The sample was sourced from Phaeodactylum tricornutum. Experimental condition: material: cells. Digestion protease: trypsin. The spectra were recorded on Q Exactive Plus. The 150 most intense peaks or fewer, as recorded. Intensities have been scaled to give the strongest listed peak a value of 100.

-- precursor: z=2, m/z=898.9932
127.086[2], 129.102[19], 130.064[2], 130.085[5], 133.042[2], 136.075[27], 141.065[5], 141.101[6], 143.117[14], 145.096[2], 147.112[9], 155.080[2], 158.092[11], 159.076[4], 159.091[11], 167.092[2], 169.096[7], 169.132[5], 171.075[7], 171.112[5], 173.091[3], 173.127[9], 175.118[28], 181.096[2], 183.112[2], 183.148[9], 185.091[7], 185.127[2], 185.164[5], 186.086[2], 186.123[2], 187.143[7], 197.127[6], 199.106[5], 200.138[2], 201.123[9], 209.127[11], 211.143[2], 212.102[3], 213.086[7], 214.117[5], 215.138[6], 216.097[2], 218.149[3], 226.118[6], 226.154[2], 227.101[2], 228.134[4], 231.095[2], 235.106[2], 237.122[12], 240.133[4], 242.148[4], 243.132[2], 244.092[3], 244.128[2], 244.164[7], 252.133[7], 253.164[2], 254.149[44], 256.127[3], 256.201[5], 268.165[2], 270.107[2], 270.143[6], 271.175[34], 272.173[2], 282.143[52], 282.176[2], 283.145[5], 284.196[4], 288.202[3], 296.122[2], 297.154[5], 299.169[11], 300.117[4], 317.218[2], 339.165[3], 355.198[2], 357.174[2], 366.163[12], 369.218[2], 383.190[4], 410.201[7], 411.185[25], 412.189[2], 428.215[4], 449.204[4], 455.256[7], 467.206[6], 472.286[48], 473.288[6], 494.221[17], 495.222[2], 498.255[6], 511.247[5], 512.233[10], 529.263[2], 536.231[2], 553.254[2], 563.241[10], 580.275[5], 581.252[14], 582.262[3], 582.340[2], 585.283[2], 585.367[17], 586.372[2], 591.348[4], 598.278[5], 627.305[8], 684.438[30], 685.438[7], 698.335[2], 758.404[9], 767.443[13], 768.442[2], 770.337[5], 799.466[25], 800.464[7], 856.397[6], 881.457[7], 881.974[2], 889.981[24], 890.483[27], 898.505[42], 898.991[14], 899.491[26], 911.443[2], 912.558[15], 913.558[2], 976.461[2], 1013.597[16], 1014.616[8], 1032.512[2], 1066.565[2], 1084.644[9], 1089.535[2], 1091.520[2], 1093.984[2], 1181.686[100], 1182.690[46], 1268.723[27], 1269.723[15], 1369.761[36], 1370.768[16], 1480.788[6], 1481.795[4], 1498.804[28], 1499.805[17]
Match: [Carbamidomethyl]-QLETSPATIDVLPSIR (25%)
Measured neutral mass: 1795.972 Da
Assigned peaks:
int PA-CO	141.101
int AT-CO	145.096
int AT-H2O	155.080
a_1	158.092
int PA	169.096
int AT	173.091
int SI-CO	173.127
y_1	175.118
int SI-H2O	183.112
int LP-CO	183.148
int SP	185.091
b_1	186.086
int TI-CO	187.143
int TI-H2O	197.127
int SI	201.123
int LP	211.143
int ET-H2O	213.086
int TI	215.138
int ET	231.095
int LE	243.132
int PAT-H2O	252.133
int SPA	256.127
int PAT	270.143
a_2	271.175
b_2-NH3	282.143
b_2-NH3 M+1	283.145
y_2	288.202
b_2	299.169
int TSPA	357.174
b_3-H2O	410.201
b_3-NH3	411.185
b_3-NH3 M+1	412.189
b_3	428.215
y_4-NH3	455.256
y_4	472.286
y_4 M+1	473.288
int PATID	498.255
b_4-H2O	511.247
b_4-NH3	512.233
b_4	529.263
y_11-H2O²⁺	582.340
y_5	585.367
y_5 M+1	586.372
y_11²⁺	591.348
b_5-H2O	598.278
y_6	684.438
y_6 M+1	685.438
y_7	799.466
y_7 M+1	800.464
p-H2O²⁺	889.981
p-H2O²⁺ M+1	890.483
p²⁺	898.991
p²⁺ M+1	899.491
y_8	912.558
y_8 M+1	913.558
y_9	1013.597
y_10	1084.644
y_11	1181.686
y_11 M+1	1182.690
y_12	1268.723
y_12 M+1	1269.723
y_13	1369.761
y_13 M+1	1370.768
y_14-H2O	1480.788
y_14-H2O M+1	1481.795
y_14	1498.804
y_14 M+1	1499.805